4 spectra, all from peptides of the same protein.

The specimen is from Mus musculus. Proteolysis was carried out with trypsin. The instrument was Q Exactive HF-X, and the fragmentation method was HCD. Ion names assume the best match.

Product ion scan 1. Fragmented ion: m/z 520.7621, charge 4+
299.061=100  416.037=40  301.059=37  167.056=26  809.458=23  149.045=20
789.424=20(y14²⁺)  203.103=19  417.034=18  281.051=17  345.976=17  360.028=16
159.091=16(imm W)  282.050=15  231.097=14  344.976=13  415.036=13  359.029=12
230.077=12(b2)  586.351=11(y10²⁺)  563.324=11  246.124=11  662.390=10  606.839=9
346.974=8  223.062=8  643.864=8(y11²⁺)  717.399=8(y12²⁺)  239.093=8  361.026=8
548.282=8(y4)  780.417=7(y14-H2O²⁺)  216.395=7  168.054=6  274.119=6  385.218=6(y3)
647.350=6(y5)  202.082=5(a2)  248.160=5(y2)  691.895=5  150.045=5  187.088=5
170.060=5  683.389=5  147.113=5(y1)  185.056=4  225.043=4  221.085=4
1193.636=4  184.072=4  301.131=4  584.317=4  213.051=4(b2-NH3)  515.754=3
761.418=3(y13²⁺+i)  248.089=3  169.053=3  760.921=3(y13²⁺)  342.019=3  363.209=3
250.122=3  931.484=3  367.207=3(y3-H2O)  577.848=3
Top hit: NDSWGSFDLRAAIVYHTK (confidence 0.99)

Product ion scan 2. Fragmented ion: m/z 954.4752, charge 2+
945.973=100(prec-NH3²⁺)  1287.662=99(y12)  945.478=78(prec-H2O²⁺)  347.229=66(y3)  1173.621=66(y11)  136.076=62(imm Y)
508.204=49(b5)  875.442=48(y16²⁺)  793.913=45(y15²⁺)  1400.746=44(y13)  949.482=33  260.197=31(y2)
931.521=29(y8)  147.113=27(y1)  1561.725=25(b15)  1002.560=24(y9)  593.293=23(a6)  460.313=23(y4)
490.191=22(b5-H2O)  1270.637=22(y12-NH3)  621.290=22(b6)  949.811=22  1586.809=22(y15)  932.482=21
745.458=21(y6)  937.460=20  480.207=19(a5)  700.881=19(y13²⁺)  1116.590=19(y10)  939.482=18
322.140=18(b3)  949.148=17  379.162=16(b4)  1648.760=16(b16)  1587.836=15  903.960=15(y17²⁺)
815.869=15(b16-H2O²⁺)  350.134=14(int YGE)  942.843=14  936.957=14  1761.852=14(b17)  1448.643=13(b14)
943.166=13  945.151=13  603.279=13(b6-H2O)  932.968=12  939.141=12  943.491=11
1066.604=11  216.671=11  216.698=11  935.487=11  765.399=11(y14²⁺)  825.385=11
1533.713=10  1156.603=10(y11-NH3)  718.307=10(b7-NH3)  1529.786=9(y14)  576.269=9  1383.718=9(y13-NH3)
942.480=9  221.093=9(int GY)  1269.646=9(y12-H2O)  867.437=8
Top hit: TGYGEINGNAGEREISLK (confidence 0.99)

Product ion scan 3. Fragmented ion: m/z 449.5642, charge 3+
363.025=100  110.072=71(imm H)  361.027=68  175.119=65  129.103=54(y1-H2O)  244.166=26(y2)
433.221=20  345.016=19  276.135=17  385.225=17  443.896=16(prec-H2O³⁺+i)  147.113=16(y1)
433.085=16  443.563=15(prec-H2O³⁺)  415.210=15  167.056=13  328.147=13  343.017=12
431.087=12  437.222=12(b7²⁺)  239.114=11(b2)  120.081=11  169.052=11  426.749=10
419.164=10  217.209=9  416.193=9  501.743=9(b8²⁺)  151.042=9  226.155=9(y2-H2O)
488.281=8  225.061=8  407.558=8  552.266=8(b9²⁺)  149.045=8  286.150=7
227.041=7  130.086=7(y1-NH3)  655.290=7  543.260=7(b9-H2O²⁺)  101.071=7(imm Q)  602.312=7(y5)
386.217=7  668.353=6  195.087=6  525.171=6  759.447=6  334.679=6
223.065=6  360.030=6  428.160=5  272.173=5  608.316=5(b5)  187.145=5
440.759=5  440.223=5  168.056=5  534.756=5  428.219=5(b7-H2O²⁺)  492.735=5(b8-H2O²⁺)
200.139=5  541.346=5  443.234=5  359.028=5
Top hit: HTLQQHQETPK (confidence 0.99)

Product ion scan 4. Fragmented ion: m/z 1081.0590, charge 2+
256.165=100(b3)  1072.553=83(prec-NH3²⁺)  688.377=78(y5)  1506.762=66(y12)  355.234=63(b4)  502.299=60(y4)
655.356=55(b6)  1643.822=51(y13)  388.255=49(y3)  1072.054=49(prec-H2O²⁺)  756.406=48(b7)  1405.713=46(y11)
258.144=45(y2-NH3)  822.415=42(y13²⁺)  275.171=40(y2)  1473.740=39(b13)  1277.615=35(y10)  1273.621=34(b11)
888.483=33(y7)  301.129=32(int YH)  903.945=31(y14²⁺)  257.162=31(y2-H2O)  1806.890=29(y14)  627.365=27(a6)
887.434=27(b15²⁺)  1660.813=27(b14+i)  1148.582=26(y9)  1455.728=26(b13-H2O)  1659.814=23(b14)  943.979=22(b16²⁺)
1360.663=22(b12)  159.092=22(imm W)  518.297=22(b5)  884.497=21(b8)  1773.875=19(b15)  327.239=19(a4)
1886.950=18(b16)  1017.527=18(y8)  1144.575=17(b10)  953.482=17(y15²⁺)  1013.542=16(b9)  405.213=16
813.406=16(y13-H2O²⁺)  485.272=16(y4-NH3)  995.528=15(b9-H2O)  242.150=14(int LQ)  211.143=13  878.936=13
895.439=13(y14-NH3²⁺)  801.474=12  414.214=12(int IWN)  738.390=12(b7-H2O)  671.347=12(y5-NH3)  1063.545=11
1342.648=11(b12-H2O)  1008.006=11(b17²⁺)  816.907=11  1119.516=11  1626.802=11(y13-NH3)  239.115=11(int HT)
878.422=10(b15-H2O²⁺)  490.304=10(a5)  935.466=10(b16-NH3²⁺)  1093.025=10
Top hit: AAIVYHTKEMESIWNLQK (confidence 0.99)

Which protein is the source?
FMR1-interacting protein NUFIP2 (Nufip2, Q5F2E7).

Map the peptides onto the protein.
HTLQQHQETPK (80-90), TGYGEINGNAGEREISLK (93-110), NDSWGSFDLRAAIVYHTK (647-664), AAIVYHTKEMESIWNLQK (657-674).

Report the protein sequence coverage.
Residue count: 57 covered of 692 total (8%).